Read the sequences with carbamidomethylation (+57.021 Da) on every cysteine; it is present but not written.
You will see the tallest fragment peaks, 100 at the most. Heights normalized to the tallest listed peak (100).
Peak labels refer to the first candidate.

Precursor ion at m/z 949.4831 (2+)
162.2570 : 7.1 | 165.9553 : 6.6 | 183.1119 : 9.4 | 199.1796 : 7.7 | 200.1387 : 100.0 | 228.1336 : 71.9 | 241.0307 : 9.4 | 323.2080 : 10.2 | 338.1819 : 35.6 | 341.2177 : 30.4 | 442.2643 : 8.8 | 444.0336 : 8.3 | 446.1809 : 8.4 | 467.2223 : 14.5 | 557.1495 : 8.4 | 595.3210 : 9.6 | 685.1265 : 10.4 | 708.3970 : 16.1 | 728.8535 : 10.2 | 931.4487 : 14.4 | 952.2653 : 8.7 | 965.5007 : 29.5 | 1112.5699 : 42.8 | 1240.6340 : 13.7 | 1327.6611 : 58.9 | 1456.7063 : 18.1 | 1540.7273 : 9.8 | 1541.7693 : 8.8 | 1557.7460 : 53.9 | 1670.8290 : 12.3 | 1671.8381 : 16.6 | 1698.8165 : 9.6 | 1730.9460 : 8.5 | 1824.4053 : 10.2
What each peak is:
a2	200.1387
b2	228.1336
b3-H2O	323.2080
y2	338.1819
b3	341.2177
b4	442.2643
y3	467.2223
y4	595.3210
y5	708.3970
y11++	728.8535
y7	965.5007
y8	1112.5699
y9	1240.6340
y10	1327.6611
y11	1456.7063
y12-NH3	1540.7273
y12	1557.7460
y13	1670.8290
y13 13C	1671.8381
Peptide: NLITESQFQEIKEYR, 0.99
PTMs: none
Elemental formula: C84H132N22O28
Calculated mass: 1896.9581 Da
Share of listed intensity explained: 81%
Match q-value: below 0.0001
Protein match: DUF2157 domain-containing protein (Fjoh_3426, A5FED5)
Residues: 16-30

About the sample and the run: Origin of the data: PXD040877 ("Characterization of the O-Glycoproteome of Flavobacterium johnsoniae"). Source species: Flavobacterium johnsoniae UW101. Experimental condition: strain: UW101; extract: SDS-PAGE gel bands, trypsin digest. Digestion protease: trypsin. Source instrument: Orbitrap Fusion Lumos.